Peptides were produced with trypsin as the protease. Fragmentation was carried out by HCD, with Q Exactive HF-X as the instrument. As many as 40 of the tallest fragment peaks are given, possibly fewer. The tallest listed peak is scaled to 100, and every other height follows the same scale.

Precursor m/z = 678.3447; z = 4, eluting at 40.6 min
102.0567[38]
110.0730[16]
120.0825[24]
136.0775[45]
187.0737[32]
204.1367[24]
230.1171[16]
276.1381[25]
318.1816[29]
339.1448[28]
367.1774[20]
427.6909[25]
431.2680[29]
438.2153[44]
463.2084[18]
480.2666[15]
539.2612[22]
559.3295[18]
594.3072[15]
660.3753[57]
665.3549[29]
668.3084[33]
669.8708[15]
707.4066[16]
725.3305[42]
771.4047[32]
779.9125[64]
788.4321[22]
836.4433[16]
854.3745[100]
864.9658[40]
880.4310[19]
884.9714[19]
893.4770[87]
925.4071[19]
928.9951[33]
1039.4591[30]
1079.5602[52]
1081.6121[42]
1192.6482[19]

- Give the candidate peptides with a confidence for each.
    NSHVTEGEAGGITQHIGAYQTQLNGK, secure

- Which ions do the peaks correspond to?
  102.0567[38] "imm. E"
110.0730[16] "imm. H"
120.0825[24] "n/a"
136.0775[45] "imm. Y"
187.0737[32] "internal EG"
204.1367[24] "y2"
230.1171[16] "internal TQ"
276.1381[25] "n/a"
318.1816[29] "y3"
339.1448[28] "b3"
367.1774[20] "internal TQH"
427.6909[25] "b8^2"
431.2680[29] "y4"
438.2153[44] "b4"
463.2084[18] "b9^2"
480.2666[15] "n/a"
539.2612[22] "b5"
559.3295[18] "y5"
594.3072[15] "n/a"
660.3753[57] "y6"
665.3549[29] "y12^2"
668.3084[33] "b6"
669.8708[15] "n/a"
707.4066[16] "n/a"
725.3305[42] "b7"
771.4047[32] "y7-17"
779.9125[64] "y14^2"
788.4321[22] "y7"
836.4433[16] "n/a"
854.3745[100] "b8"
864.9658[40] "y16^2"
880.4310[19] "b18^2"
884.9714[19] "y17-17^2"
893.4770[87] "y17^2"
925.4071[19] "b9"
928.9951[33] "y18^2"
1039.4591[30] "b11"
1079.5602[52] "y10"
1081.6121[42] "n/a"
1192.6482[19] "y11"